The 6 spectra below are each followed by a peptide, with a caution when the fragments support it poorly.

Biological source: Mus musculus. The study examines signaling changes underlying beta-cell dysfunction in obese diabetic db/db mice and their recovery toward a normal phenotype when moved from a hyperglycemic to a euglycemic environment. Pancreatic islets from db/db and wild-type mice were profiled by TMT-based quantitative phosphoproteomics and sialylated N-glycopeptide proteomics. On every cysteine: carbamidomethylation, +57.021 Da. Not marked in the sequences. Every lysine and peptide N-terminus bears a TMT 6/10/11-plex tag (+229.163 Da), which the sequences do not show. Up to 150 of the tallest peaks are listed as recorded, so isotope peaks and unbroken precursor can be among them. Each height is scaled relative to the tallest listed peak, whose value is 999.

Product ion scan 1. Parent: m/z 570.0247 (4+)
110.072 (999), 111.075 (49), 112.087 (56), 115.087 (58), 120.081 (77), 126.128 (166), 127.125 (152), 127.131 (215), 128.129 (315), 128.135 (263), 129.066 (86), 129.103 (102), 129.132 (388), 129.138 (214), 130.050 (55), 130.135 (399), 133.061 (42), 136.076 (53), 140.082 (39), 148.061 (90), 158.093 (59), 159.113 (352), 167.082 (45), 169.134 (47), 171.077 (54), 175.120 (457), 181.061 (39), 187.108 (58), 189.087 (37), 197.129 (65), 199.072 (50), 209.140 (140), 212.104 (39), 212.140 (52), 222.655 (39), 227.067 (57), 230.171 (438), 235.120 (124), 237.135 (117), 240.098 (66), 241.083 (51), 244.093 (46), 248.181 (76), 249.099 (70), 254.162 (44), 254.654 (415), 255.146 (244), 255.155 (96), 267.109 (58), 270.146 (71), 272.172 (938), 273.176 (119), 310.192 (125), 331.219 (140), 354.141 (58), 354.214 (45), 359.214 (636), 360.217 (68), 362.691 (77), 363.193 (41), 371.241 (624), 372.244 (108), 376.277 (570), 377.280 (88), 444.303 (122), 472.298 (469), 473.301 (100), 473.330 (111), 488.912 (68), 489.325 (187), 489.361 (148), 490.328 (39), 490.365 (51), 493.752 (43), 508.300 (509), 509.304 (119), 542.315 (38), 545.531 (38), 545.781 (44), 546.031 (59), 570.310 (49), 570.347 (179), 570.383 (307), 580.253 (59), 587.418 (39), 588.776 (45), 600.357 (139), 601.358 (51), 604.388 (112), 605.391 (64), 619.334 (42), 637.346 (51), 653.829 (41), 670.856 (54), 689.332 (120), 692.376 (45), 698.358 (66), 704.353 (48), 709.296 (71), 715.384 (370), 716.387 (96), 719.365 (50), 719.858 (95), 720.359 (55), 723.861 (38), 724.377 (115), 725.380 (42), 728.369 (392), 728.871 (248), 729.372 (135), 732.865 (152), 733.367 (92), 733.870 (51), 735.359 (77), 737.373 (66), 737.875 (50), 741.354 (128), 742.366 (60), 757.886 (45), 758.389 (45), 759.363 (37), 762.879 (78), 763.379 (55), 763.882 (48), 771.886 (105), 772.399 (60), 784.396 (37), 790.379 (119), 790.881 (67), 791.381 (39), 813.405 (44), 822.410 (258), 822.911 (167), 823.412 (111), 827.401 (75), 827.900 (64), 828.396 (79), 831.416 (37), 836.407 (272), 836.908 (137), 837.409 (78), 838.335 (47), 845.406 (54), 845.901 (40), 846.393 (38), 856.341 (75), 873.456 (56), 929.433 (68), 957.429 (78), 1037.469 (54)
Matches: unknown

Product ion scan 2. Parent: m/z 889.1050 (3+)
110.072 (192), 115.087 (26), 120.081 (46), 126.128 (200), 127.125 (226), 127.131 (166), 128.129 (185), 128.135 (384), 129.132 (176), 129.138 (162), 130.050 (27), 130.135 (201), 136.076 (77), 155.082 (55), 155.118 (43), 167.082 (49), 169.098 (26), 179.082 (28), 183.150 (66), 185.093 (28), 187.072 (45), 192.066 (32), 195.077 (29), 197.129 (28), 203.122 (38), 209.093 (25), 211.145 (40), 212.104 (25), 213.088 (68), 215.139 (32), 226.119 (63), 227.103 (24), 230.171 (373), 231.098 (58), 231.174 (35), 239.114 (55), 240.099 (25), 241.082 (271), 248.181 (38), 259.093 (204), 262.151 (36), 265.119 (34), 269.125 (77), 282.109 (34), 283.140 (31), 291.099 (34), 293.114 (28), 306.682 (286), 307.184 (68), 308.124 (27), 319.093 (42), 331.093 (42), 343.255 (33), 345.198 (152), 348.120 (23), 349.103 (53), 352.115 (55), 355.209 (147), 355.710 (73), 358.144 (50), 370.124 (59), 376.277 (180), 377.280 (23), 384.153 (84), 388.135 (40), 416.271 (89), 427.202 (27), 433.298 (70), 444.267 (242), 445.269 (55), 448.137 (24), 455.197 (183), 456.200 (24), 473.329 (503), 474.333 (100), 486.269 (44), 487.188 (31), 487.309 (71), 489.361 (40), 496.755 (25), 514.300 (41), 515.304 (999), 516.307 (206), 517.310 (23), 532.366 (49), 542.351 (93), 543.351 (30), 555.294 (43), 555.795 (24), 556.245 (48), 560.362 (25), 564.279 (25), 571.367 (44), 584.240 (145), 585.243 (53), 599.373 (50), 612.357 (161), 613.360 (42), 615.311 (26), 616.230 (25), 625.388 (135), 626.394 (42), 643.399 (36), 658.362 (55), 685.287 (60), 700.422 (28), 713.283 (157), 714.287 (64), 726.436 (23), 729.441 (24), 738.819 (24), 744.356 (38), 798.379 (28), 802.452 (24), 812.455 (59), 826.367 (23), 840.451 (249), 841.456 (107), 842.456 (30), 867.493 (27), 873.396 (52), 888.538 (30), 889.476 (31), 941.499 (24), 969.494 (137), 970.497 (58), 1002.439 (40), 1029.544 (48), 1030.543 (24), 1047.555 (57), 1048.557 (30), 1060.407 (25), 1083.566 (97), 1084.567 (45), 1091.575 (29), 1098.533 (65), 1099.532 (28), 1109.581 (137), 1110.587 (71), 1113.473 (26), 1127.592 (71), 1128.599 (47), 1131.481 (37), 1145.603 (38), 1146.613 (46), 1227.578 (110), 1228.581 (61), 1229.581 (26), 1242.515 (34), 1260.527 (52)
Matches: unassigned

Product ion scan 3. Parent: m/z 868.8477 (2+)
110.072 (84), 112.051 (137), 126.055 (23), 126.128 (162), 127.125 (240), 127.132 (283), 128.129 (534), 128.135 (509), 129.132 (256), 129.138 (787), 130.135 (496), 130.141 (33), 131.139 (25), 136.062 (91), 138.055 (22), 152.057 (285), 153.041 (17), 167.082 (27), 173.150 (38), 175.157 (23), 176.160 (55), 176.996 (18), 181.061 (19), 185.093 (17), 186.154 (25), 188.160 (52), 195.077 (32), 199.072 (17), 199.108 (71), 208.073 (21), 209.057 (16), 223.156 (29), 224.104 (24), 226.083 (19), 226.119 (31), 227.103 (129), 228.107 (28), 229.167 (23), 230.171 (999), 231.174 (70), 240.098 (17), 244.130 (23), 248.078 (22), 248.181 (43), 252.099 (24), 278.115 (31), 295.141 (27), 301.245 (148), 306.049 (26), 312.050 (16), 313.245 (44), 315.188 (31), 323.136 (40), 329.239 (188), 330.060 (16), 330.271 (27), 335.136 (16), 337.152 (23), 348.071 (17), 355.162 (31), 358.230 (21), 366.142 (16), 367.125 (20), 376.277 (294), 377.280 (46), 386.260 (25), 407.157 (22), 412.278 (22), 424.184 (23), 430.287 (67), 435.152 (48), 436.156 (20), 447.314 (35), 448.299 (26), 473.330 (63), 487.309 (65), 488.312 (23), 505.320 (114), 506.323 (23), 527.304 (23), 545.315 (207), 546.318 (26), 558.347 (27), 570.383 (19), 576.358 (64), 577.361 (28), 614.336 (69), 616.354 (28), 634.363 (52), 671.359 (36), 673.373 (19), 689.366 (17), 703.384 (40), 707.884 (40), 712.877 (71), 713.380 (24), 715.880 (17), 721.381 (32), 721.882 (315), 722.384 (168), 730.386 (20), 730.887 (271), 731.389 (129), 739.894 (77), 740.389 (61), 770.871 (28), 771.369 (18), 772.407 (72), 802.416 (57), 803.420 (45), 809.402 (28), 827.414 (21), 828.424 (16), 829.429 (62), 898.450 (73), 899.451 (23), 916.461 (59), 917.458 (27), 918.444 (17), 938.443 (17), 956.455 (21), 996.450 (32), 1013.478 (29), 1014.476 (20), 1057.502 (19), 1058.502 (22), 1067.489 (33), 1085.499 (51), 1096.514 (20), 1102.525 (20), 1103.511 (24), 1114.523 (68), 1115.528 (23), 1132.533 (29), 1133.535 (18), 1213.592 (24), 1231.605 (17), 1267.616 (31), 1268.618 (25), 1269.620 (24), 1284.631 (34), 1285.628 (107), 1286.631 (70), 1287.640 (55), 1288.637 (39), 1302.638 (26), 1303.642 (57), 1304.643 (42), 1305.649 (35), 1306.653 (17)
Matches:
  VTDS[Phospho]GS[Phospho]S[Phospho]EEK - 0.99
Fragment annotation:
reporter ion 126.128
reporter ion 127.125
reporter ion 127.132
reporter ion 128.129
reporter ion 128.135
reporter ion 129.132
reporter ion 129.138
reporter ion 130.135
reporter ion 130.141
reporter ion 131.139
tag ion 230.171
tag ion isotope 231.174
a1 301.245
b1 329.239
y1 376.277
y1 isotope 377.280
b2-H2O 412.278
b2 430.287
y2-H2O 487.309
y2-H2O isotope 488.312
y2 505.320
y2 isotope 506.323
b3-H2O 527.304
b3 545.315
b3 isotope 546.318
b4-H3PO4 614.336
y3-H2O 616.354
y3 634.363
b5-H3PO4 671.359
y4-H3PO4 703.384

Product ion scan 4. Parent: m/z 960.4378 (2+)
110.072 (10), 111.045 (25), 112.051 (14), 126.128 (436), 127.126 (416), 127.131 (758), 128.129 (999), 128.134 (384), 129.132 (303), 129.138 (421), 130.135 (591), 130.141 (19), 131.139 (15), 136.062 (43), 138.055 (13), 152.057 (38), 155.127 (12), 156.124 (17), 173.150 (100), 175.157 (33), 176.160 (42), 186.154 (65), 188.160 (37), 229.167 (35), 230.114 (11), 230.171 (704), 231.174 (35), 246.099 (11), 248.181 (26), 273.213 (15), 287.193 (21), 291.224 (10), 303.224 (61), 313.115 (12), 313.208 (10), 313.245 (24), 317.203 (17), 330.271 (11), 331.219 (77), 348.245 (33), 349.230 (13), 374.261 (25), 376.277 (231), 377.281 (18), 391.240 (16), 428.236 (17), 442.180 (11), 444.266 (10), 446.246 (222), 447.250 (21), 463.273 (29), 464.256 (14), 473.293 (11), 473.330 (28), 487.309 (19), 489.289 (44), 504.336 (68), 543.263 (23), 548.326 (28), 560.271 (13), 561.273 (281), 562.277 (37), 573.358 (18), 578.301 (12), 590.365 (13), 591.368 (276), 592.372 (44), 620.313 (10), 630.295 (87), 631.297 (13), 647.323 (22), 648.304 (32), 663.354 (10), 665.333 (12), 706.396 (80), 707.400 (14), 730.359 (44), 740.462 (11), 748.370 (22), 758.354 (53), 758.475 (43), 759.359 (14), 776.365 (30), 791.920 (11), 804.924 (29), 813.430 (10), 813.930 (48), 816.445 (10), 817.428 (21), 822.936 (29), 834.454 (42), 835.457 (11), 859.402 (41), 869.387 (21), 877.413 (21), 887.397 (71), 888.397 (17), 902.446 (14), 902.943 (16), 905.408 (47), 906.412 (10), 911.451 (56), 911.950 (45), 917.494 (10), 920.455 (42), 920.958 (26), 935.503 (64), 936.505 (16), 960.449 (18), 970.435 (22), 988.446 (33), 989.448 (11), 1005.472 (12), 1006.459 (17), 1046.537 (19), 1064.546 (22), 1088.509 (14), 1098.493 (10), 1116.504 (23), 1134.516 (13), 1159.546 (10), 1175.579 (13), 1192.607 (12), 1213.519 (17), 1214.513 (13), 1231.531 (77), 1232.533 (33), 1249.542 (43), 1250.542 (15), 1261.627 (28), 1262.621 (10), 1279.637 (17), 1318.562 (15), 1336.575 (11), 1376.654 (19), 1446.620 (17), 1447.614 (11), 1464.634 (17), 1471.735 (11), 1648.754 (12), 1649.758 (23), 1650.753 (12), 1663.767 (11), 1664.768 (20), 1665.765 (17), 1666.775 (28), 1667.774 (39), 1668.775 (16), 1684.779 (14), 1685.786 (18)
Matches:
  TDDS[Phospho]QETQDSQK - 0.95
  TDDSQET[Phospho]QDSQK - 0.05
These differ only in where the modification sits.
Fragment annotation (first sequence):
reporter ion 126.128
reporter ion 127.126
reporter ion 127.131
reporter ion 128.129
reporter ion 128.134
reporter ion 129.132
reporter ion 129.138
reporter ion 130.135
reporter ion 130.141
reporter ion 131.139
int(TQ) 230.114
tag ion 230.171
tag ion isotope 231.174
a1 303.224
b1 331.219
y1 376.277
y1 isotope 377.281
b2-H2O 428.236
b2 446.246
b2 isotope 447.250
y2-NH3 487.309
y2 504.336
b3-H2O 543.263
b3 561.273
b3 isotope 562.277
y3-H2O 573.358
y3 591.368
y3 isotope 592.372
b4-H3PO4 630.295
b4-H3PO4 isotope 631.297
y4 706.396
y4 isotope 707.400
b5-H3PO4 758.354
b5-H3PO4 isotope 759.359
y5-H2O 816.445
y5-NH3 817.428
y5 834.454
y5 isotope 835.457
b6-H3PO4 887.397
b6-H3PO4 isotope 888.397
prec-H3PO4^2 911.451
prec-H3PO4^2 isotope 911.950
y6-H2O 917.494
y6 935.503
y6 isotope 936.505
prec^2 960.449
b7-H3PO4 988.446
b7-H3PO4 isotope 989.448
y7-H2O 1046.537
y7 1064.546
b8-H3PO4 1116.504
y8-NH3 1175.579
y8 1192.607
b9-H3PO4 1231.531
b9-H3PO4 isotope 1232.533
y9-H3PO4 1261.627
y9-H3PO4 isotope 1262.621
b10-H3PO4 1318.562
y10-H3PO4 1376.654
b11-H3PO4 1446.620
b11-H3PO4 isotope 1447.614

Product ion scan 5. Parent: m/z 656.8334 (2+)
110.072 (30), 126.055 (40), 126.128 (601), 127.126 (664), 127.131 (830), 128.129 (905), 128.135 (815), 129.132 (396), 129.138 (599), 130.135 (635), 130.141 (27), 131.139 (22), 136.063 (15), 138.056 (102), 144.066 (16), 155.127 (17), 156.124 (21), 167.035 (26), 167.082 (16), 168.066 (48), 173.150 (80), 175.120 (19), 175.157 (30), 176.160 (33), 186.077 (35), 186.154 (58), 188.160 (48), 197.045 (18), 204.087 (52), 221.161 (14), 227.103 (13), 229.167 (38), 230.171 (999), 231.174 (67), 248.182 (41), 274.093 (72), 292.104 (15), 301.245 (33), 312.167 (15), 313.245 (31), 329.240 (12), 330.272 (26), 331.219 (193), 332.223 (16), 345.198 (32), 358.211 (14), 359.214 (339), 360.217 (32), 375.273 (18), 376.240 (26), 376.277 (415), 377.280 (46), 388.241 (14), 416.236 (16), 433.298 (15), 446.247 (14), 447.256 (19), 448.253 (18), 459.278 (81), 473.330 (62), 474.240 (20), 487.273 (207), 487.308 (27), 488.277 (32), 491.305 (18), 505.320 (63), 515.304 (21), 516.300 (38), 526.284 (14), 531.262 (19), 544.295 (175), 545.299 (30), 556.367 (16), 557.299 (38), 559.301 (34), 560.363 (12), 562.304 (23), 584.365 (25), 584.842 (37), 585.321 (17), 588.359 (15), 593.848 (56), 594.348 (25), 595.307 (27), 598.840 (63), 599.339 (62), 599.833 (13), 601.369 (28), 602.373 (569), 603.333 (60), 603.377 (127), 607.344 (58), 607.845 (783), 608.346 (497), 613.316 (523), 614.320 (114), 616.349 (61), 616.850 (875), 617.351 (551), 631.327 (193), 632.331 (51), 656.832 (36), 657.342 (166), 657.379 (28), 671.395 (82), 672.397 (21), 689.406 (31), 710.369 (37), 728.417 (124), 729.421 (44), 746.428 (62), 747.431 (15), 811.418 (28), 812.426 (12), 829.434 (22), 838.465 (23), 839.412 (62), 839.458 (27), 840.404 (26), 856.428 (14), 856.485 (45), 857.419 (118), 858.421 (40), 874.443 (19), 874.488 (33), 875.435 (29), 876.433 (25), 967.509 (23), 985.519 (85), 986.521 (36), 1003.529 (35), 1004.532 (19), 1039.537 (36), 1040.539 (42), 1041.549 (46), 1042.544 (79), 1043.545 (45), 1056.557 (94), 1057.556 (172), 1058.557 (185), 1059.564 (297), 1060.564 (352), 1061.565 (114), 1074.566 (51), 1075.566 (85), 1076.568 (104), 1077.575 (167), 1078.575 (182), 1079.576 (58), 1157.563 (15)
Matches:
  EQGS[Phospho]PEK - 0.99
Fragment annotation:
reporter ion 126.128
reporter ion 127.126
reporter ion 127.131
reporter ion 128.129
reporter ion 128.135
reporter ion 129.132
reporter ion 129.138
reporter ion 130.135
reporter ion 130.141
reporter ion 131.139
tag ion 230.171
tag ion isotope 231.174
a1 331.219
a1 isotope 332.223
b1 359.214
b1 isotope 360.217
y1 376.277
y1 isotope 377.280
a2 459.278
b2 487.273
y2-H2O 487.308
b2 isotope 488.277
y2 505.320
a3 516.300
b3-H2O 526.284
b3 544.295
b3 isotope 545.299
y3-H2O 584.365
y3 602.373
y3 isotope 603.377
prec-H3PO4^2 607.845
prec-H3PO4^2 isotope 608.346
b4-H3PO4 613.316
b4-H3PO4 isotope 614.320
prec^2 656.832
y4-H3PO4 671.395
y4-H3PO4 isotope 672.397
b5-H3PO4 710.369
y5-H3PO4 728.417
y5-H3PO4 isotope 729.421
b6-H3PO4 839.412
b6-H3PO4 isotope 840.404

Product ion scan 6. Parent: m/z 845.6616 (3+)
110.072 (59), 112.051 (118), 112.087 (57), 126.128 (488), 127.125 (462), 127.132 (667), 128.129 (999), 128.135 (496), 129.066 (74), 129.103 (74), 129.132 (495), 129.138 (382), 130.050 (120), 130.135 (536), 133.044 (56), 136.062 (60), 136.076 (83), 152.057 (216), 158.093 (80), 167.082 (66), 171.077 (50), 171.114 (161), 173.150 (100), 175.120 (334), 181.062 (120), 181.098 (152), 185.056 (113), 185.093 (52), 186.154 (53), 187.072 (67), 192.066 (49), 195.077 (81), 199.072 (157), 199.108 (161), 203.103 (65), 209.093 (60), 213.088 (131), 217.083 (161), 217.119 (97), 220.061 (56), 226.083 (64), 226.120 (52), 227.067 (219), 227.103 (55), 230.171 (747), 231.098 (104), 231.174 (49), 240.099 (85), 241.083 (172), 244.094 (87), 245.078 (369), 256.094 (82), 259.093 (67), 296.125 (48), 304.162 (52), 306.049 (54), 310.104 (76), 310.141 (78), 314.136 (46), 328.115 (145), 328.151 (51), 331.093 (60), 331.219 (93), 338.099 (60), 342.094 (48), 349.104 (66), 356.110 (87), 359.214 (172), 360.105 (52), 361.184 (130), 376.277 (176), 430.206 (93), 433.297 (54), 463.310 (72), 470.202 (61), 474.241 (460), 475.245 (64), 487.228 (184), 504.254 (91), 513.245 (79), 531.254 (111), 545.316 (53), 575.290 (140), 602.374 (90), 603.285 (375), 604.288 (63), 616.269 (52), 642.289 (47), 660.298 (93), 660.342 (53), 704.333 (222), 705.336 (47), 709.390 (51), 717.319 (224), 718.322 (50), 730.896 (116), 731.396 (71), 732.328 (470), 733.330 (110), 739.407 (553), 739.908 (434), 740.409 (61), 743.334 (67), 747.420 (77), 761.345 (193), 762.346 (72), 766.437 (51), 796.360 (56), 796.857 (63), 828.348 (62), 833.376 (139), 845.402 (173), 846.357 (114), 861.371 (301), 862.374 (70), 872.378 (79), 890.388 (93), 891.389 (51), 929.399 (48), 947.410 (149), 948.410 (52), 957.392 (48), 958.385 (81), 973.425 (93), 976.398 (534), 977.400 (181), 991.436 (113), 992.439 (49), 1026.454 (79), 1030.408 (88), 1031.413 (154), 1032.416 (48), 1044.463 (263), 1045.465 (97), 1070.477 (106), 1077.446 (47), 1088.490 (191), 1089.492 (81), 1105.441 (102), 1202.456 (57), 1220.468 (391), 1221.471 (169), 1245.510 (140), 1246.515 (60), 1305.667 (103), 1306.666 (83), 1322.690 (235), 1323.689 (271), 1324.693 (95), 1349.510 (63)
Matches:
  EDEEEDEDEPTETETS[Phospho]GER - 0.95
Fragment annotation:
immonium R-NH3 112.087
reporter ion 126.128
reporter ion 127.125
reporter ion 127.132
reporter ion 128.129
reporter ion 128.135
reporter ion 129.132
reporter ion 129.138
reporter ion 130.135
y1-NH3 158.093
y1 175.120
y3^2 181.098
tag ion 230.171
tag ion isotope 231.174
y2 304.162
int(EPT-H2O) 310.141
int(EPT) 328.151
a1 331.219
int(DED-H2O) 342.094
b1 359.214
int(DED) 360.105
y3 361.184
y4-H3PO4 430.206
b2 474.241
b2 isotope 475.245
y5-H3PO4 531.254
a3 575.290
b3 603.285
b3 isotope 604.288
y6-H3PO4 660.298
a4 704.333
a4 isotope 705.336
b4 732.328
b4 isotope 733.330
y7-H3PO4 761.345
y7-H3PO4 isotope 762.346
a5 833.376
b5 861.371
b5 isotope 862.374
y8-H3PO4 890.388
y8-H3PO4 isotope 891.389
a6 948.410
b6-H2O 958.385
b6 976.398
b6 isotope 977.400
y9-H3PO4 991.436
y9-H3PO4 isotope 992.439
a7 1077.446
y10-H3PO4 1088.490
y10-H3PO4 isotope 1089.492
b7 1105.441
b8-H2O 1202.456
b8 1220.468
b8 isotope 1221.471
b9 1349.510